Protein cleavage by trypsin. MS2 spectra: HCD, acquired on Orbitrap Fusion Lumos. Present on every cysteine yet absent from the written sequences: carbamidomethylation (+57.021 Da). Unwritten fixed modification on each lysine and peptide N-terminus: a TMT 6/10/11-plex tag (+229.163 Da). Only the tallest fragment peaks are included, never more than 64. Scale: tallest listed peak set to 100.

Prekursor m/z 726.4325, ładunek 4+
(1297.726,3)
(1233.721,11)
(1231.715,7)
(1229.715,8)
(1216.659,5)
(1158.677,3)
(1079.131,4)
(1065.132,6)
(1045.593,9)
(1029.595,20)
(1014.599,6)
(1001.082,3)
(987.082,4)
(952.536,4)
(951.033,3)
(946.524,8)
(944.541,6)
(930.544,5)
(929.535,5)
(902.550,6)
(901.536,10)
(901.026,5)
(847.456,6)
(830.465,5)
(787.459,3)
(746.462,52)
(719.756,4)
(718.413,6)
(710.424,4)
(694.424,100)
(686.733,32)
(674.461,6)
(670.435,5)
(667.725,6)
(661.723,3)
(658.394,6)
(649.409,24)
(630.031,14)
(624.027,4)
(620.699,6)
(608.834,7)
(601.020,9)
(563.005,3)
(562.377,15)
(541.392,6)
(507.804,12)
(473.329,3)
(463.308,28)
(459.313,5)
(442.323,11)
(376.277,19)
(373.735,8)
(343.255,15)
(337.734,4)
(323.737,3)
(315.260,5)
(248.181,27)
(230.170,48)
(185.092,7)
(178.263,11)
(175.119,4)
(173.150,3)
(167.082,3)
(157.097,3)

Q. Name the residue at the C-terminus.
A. Lysine [K].

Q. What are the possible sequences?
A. SKPQDSDKLNSLGVPSVSK - 0.99

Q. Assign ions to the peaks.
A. 157.10 [internal-GV] | 167.08 [internal-PS-H2O] | 185.09 [internal-PS] | 230.17 [tag ion] | 337.73 [b2^2+] | 373.74 [y5^2+] | 376.28 [y1] | 463.31 [y2] | 507.80 [b5^2+] | 562.38 [y3] | 563.01 [b9^3+] | 601.02 [b10^3+] | 608.83 [b7^2+] | 630.03 [b11^3+] | 649.41 [y4] | 667.73 [b12^3+] | 674.46 [b2] | 686.73 [b13^3+] | 719.76 [b14^3+] | 746.46 [y5] | 787.46 [b8^2+] | 901.03 [b10^2+] | 901.54 [y13^2+] | 902.55 [y7] | 944.54 [b11^2+] | 1001.08 [b12^2+] | 1014.60 [b5] | 1029.60 [b13^2+] | 1079.13 [b14^2+] | 1216.66 [b7]
Looks chimeric with: LVVECVM(+15.99)K (2+), giving 442.32 [b2] | 541.39 [b3] | 670.44 [b4] | 830.47 [b5] | 929.54 [b6]